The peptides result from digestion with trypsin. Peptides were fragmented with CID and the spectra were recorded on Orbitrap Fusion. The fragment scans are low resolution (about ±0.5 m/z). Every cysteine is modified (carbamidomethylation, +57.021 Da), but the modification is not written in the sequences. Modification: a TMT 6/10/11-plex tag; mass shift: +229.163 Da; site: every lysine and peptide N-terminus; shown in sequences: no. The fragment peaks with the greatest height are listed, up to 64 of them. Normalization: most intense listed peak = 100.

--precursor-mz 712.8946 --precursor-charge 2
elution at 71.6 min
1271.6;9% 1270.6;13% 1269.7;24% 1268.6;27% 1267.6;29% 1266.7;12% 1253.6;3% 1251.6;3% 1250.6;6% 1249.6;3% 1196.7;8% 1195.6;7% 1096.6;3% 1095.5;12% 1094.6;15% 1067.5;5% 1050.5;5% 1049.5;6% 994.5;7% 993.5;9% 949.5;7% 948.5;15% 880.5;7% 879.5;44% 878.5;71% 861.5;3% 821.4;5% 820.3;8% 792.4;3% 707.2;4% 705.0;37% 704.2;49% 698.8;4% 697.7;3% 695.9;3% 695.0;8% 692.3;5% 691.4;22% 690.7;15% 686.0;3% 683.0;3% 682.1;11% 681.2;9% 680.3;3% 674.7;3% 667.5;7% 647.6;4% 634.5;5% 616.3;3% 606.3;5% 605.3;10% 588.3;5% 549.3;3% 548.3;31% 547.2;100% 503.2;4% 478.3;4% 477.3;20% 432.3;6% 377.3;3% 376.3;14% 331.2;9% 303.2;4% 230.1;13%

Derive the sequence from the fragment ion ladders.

In neutral form, the 2+ precursor at m/z 712.8946 has a mass of 1423.775 Da.

y series, reading in from the C-terminus, initial value water plus a proton (19.018):
y1 376.3: +357.3 = K(+229.16)
y2 477.3: +101.0 = T
y3 605.3: +128.0 = Q
y5 878.5: +273.2 = tentatively C(+57.02) + L/I, or S + W, order unknown
y6 993.5: +115.0 = D
y7 1094.6: +101.1 = T
End of the y ladder to MH+: 330.2 = T with the terminal +229.16

From a start of one proton (1.007), the b ions read from the N-terminal end:
b1 331.2: +330.2 = T with the terminal +229.16
b2 432.3: +101.1 = T
b3 547.2: +114.9 = D
b4 707.2: +160.0 = C(+57.02)
b5 820.3: +113.1 = L/I
b6 948.5: +128.2 = Q
b7 1049.5: +101.0 = T
Gap from the last b ion to MH+ - H2O: 357.3 = K(+229.16)

The peptide that matches is TTDCLQTK, with a calculated mass of 1423.775 Da. Caveat: nothing in these steps tells L from I.

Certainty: 0.99
Annotated peaks: 376.3: y1, 477.3: y2, 605.3: y3, 878.5: y5, 993.5: y6, 1094.6: y7, 331.2: b1, 432.3: b2, 547.2: b3, 707.2: b4, 820.3: b5, 948.5: b6, 1049.5: b7, 588.3: y3-NH3, 861.5: y5-NH3, 303.2: a1, 792.4: a5, 704.2: parent-H2O++, 377.3: y1 isotope, 478.3: y2 isotope, 548.3: b3 isotope, 606.3: y3 isotope, 821.4: b5 isotope, 879.5: y5 isotope, 949.5: b6 isotope, 1050.5: b7 isotope, 1095.5: y7 isotope